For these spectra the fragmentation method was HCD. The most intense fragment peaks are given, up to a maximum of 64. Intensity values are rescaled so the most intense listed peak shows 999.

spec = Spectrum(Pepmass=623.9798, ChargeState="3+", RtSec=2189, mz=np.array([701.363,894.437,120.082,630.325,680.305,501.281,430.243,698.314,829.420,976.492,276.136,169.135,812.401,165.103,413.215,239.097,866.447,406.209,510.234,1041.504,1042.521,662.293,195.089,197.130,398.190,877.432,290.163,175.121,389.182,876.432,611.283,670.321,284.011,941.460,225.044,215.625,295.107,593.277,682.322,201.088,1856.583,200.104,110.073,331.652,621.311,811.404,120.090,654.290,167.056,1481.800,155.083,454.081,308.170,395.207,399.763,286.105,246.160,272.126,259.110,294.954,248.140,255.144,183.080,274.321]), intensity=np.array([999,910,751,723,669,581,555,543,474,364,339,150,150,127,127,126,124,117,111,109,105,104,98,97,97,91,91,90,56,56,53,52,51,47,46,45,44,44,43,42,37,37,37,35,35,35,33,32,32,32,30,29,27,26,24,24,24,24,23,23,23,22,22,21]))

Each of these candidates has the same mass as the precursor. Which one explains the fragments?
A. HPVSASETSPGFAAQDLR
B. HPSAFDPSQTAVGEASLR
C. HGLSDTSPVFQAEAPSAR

C. The matched b and y ions number 2 for A, 1 for B and 18 for C.

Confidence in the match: very strong, 99%
Peaks accounted for:
701.363: y7
894.437: b9
120.082: immonium F
630.325: y6
680.305: b7-H2O
501.281: y5
430.243: y4
698.314: b7
829.420: y8
976.492: y9
276.136: int(FQ)
169.135: int(PV-CO)
812.401: y8-NH3
413.215: y4-NH3
866.447: a9
406.209: y8-H2O++
510.234: b5
1041.504: b10
195.089: b2
197.130: int(PV)
398.190: b8++
290.163: b3-H2O
175.121: y1
389.182: b8-H2O++
876.432: b9-H2O
611.283: b6
670.321: a7
215.625: y4++
593.277: b6-H2O
201.088: int(AE)
200.104: int(QA)
110.073: immonium H
811.404: y8-H2O
308.170: b3
395.207: b4
246.160: y2
272.126: int(AEA)
248.140: int(FQ-CO)